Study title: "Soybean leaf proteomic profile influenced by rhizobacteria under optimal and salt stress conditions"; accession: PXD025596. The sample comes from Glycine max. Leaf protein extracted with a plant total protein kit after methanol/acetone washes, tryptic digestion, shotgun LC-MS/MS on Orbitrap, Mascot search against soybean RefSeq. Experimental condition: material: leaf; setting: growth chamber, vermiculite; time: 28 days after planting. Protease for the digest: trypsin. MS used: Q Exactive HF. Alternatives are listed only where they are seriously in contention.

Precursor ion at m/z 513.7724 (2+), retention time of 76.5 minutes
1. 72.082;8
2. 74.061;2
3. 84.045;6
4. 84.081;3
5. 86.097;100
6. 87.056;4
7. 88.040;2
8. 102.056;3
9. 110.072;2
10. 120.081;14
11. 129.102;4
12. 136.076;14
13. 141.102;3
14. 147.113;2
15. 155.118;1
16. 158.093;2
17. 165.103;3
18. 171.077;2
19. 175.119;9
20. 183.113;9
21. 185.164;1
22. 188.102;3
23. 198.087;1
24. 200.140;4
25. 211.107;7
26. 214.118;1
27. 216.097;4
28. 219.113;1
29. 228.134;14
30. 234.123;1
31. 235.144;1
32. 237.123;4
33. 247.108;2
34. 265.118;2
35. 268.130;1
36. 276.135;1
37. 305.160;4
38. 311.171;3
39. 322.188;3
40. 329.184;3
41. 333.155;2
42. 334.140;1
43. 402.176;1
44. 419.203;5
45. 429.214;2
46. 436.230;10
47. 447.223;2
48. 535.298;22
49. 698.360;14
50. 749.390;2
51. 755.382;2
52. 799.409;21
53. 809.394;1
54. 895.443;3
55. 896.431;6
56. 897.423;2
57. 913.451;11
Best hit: INTYVNFR
Posterior probability: 99%
Modifications: none | Chemical formula: C47H71N13O13 | Monoisotopic mass: 1025.5294 Da | Explained intensity: 83% | Bond coverage: 7 of 7 | Measured neutral mass: 1025.530 Da | Order not fixed by the main ion series: none
Interpreted peaks:
mz,ion
86.10,imm L/I
535.30,y4
799.41,y6
698.36,y5
228.13,b2
136.08,imm Y
120.08,imm F
913.45,y7
436.23,y3
175.12,y1
72.08,imm V
211.11,b2-17
896.43,y7-17
419.20,y3-17
237.12,internal TY-28
200.14,a2
216.10,internal NT
305.16,y2-17
87.06,imm N
311.17,b3-18
322.19,y2
895.44,y7-18
329.18,b3
188.10,internal NT-28
265.12,internal TY
158.09,y1-17
74.06,imm T
247.11,internal TY-18
198.09,internal NT-18
214.12,internal VN